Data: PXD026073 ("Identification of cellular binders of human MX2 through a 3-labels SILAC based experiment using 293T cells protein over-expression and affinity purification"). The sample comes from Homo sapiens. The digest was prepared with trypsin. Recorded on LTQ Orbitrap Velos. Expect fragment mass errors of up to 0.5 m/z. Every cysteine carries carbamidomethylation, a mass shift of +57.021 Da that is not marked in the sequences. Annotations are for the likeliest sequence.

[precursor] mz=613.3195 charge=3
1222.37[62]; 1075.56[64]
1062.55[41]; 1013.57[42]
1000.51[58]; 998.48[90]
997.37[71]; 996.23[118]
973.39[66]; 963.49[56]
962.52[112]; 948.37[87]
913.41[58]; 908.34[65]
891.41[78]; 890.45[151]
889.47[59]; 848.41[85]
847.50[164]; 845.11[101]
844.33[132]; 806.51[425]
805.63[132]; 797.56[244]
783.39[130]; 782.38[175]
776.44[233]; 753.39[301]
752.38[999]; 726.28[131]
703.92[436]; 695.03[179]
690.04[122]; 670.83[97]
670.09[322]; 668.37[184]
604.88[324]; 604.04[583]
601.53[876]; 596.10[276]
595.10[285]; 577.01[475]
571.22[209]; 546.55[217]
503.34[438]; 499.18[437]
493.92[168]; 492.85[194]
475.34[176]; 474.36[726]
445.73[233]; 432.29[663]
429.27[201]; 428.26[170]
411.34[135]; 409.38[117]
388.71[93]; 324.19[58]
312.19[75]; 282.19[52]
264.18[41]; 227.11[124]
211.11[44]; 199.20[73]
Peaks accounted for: y4 432.29, y5 503.34, y7 776.44, y7^2+ 388.71, y8 890.45, y8^2+ 445.73, y12^2+ 670.09, y15^2+ 806.51, b2 227.11, b4 428.26, b5 499.18, b8 847.50, b9 948.37, b10 1062.55, b11 1222.37, b12^2+ 668.37, b13^2+ 703.92, b14^2+ 752.38, b16^2+ 844.33, y10-NH3 1075.56, y15-H2O^2+ 797.56, b4-NH3 411.34, b13-H2O^2+ 695.03, a2 199.20, b8 isotope 848.41, y8 isotope 891.41
Peptide call: IISNASCTTNCLAPLAK(+4.03) (confidence 0.99)
PTMs: a SILAC label on K17; Chemical formula: C76H128[2H]4N22O26S2; Monoisotopic mass: 1836.9376 Da; Error: -0.5 ppm; Bond coverage: 11 of 16; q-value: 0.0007; Protein match: Glyceraldehyde-3-phosphate dehydrogenase (GAPDH, P04406); Observed mass: 1836.937 Da